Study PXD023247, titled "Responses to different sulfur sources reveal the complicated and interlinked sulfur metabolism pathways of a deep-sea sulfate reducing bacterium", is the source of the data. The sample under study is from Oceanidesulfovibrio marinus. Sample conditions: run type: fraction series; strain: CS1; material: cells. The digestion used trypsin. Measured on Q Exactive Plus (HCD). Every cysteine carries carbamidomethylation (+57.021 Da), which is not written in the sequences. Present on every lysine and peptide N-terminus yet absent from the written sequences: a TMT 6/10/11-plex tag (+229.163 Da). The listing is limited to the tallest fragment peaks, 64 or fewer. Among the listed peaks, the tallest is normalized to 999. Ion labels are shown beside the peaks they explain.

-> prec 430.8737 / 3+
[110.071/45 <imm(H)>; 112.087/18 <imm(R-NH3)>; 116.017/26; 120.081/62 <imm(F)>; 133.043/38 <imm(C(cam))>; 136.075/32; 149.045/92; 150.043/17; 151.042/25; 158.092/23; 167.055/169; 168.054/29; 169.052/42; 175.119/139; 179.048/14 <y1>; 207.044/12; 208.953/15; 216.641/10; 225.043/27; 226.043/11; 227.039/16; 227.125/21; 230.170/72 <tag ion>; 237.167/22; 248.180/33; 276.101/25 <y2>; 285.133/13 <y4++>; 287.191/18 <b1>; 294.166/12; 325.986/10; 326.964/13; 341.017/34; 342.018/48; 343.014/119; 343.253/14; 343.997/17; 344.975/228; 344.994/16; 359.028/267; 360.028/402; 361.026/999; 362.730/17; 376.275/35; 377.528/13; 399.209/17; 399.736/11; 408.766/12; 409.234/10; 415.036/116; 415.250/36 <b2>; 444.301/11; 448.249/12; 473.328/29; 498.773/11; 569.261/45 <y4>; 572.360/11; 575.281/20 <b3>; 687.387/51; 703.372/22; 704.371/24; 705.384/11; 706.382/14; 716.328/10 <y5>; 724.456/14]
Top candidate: GQCFHRPC 75%
Measured neutral mass: 1289.599 Da